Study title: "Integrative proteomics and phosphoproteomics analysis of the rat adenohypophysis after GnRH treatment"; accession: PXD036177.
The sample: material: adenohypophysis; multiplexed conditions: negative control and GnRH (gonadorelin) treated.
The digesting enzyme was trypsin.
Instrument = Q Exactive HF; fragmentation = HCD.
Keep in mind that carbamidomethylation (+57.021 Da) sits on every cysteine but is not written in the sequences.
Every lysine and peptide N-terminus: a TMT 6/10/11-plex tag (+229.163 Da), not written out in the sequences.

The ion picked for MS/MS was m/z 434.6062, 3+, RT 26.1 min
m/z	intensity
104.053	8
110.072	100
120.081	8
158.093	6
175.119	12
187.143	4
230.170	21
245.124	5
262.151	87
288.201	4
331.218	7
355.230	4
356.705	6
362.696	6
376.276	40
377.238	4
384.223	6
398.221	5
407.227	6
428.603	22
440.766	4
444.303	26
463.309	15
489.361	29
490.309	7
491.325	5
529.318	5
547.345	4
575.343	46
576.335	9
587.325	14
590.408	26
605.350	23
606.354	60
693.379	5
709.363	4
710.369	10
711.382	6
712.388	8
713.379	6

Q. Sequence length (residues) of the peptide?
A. Length: 7 residues.

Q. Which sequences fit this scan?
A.
  TIMHTIK (0.98)

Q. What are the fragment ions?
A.
- immonium M, 104.053
- immonium H, 110.072
- whole tag, 230.170
- b1, 331.218
- y4-H2O 2+, 355.230
- b4 2+, 356.705
- y1, 376.276
- b5-H2O 2+, 398.221
- b5 2+, 407.227
- precursor-H2O 3+, 428.603
- b2, 444.303
- y2, 489.361
- a3, 547.345
- b3, 575.343
- y3, 590.408

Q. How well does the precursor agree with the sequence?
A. Expected m/z 434.6054; deviation +1.9 ppm.